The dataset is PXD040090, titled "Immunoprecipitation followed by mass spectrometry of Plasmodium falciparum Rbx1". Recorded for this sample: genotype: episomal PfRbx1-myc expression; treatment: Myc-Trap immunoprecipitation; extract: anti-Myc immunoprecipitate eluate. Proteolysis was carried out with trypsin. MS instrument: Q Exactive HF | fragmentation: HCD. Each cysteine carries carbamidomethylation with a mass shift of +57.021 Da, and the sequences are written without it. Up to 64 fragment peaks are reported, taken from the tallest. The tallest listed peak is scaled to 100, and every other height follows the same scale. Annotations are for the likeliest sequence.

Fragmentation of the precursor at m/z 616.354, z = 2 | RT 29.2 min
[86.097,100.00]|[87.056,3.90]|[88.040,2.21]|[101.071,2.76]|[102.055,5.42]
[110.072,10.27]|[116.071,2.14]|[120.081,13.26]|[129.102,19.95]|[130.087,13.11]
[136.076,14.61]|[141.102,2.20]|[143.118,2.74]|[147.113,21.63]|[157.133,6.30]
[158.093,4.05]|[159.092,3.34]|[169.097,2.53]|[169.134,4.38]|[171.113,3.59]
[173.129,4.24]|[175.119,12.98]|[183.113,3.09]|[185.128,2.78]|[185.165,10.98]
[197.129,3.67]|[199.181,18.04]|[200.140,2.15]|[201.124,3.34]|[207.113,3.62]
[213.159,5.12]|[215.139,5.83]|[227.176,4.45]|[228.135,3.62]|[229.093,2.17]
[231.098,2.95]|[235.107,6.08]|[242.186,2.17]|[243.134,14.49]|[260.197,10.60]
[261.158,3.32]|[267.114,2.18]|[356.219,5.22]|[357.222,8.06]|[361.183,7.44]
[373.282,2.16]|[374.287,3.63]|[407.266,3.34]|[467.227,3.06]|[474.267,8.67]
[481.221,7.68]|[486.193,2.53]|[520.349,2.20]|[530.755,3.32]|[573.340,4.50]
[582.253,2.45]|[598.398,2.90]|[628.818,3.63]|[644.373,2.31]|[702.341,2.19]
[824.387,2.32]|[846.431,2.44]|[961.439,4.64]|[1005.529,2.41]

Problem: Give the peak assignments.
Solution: imm L/I = 86.097, imm N = 87.056, imm Q = 101.071, imm E = 102.055, imm F = 120.081, y1-H2O = 129.102, y1-NH3 = 130.087, y1 = 147.113, a2 = 199.181, internal LN-CO = 200.140, internal EL-CO = 215.139, b2 = 227.176, internal LN = 228.135, internal NN = 229.093, y2-H2O = 242.186, internal EL = 243.134, y2 = 260.197, internal LF = 261.158, y3 = 407.266, internal NNQE = 486.193, y4 = 520.349, y8 = 1005.529

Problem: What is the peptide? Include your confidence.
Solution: ILNNQELFLK (99%)

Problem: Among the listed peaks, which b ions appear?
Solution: b2.